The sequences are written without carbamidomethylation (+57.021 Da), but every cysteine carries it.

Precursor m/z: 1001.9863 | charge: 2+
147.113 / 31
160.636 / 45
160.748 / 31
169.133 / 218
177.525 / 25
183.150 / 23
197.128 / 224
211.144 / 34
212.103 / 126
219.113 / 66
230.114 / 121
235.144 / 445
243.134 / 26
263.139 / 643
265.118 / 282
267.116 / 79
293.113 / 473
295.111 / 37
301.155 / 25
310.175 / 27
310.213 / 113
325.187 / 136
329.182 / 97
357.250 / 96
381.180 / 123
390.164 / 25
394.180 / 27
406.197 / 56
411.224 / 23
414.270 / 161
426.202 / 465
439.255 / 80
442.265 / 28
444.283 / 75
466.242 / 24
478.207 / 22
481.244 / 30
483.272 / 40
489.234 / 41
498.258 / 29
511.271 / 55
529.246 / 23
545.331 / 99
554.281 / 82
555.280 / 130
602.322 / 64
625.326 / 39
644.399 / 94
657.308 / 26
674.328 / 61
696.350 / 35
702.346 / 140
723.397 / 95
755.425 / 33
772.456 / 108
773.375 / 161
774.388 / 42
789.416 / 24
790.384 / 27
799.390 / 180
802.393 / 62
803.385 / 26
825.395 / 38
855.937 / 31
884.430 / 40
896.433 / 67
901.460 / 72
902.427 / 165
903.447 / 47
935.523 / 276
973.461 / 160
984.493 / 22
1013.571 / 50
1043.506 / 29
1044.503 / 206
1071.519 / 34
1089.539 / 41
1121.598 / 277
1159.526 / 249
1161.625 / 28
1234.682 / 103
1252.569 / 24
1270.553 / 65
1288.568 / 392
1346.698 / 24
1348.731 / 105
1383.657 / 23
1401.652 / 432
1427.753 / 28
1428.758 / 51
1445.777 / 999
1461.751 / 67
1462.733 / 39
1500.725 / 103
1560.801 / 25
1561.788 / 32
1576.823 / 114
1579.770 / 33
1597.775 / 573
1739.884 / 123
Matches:
- YEIPVIEDAAEAFGSTYK [0.99]
Modifications: none
Chemical formula: C92H135N19O31
Theoretical neutral mass: 2001.9571 Da
Mass error: +0.5 ppm
Matched intensity: 38%
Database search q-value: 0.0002
Organism: Segatella baroniae
Observed mass: 2001.958 Da
Stretches of unproven order: Y1-E2
Peak annotations: 147.113 [y1], 265.118 [a2], 293.113 [b2], 310.175 [y2], 310.213 [internal-IPV], 406.197 [b3], 411.224 [y3], 439.255 [internal-EIPV], 498.258 [y4], 554.281 [internal-PVIED], 555.280 [y5], 602.322 [b5], 702.346 [y6], 773.375 [y7], 790.384 [y15-H2O²⁺], 799.390 [y15²⁺], 855.937 [y16²⁺], 902.427 [y8], 973.461 [y9], 1044.503 [y10], 1159.526 [y11], 1270.553 [y12-H2O], 1288.568 [y12], 1401.652 [y13], 1500.725 [y14], 1579.770 [y15-H2O], 1597.775 [y15]
Likely co-fragmented peptide: YVYMPNLWYQVTSPLK [z=2] - 263.139 [b2], 357.250 [y3], 426.202 [b3], 444.283 [y4], 545.331 [y5], 644.399 [y6], 772.456 [y7], 935.523 [y8], 1121.598 [y9], 1234.682 [y10], 1348.731 [y11], 1445.777 [y12], 1576.823 [y13], 1739.884 [y14]

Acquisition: The material is from Segatella baroniae B14. Prevotella bryantii B14 was grown anaerobically with or without monensin (ethanol vehicle control) and sampled over 72 h for label-free proteomics. The design compares monensin-treated and control cultures across time points, with triplicate cultures. Conditions of this sample: strain: B14; material: cells; medium: M2-B. The peptides result from digestion with trypsin. Setup: Q Exactive HF, HCD.